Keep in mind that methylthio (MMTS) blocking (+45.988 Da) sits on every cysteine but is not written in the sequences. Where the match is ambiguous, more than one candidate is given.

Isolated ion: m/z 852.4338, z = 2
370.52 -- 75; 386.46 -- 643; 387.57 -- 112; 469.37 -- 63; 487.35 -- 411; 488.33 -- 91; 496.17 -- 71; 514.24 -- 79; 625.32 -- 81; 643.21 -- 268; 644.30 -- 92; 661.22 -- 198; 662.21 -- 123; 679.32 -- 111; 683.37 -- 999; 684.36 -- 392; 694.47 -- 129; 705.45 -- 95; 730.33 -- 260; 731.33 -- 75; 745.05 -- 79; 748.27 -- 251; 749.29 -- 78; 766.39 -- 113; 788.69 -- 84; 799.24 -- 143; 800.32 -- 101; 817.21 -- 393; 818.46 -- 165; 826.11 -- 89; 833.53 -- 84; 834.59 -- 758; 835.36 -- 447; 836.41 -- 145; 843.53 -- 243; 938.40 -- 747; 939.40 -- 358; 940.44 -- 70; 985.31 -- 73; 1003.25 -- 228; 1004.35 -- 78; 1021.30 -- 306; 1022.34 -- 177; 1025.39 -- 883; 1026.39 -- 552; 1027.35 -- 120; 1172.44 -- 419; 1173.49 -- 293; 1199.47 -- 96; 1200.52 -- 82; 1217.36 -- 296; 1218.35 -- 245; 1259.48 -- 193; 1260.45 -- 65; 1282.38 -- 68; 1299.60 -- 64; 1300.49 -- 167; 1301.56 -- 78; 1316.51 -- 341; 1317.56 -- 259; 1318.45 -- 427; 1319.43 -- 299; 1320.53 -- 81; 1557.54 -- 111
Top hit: AGSTAGSFSSPAPVTPAAK
Confidence in the match: confident
Molecular formula: C74H118N20O26
Precursor mass error: +0.3 ppm
Matched intensity: 66%
Backbone bonds with an ion: 12 of 18
Source protein: Ras GTPase-activating protein-binding protein 2 (BEMITA_LOCUS6623, A0A9P0AAT7)
Protein's organism: Bemisia tabaci
Observed mass: 1702.853 Da
Residues the ladder does not order: G2-S3, S10-A12, P13-V14, P16-A18
Identified fragments: 514.24 b7-18, 661.22 b8-18, 679.32 b8, 683.37 y7, 684.36 y7 M+1, 694.47 y15(2+), 745.05 y16(2+), 748.27 b9-18, 749.29 b9-18 M+1, 817.21 y18(2+), 843.53 precursor-18(2+), 938.40 y10, 939.40 y10 M+1, 1003.25 b12-18, 1004.35 b12-18 M+1, 1021.30 b12, 1022.34 b12 M+1, 1025.39 y11, 1026.39 y11 M+1, 1172.44 y12, 1173.49 y12 M+1, 1199.47 b14-18, 1200.52 b14-18 M+1, 1217.36 b14, 1218.35 b14 M+1, 1259.48 y13, 1260.45 y13 M+1, 1299.60 y14-17, 1300.49 b15-18, 1301.56 b15-18 M+1, 1316.51 y14, 1317.56 y14 M+1, 1318.45 b15, 1319.43 b15 M+1, 1557.54 b18

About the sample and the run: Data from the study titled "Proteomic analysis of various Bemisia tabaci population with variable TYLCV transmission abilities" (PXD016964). The specimen is from Bemisia tabaci. The sample: material: whole adult insects; medium: cotton seedlings. Cleavage enzyme: trypsin. Mass spectrometer: LTQ Orbitrap Velos. Fragment masses are of low resolution, good to about 0.5 m/z.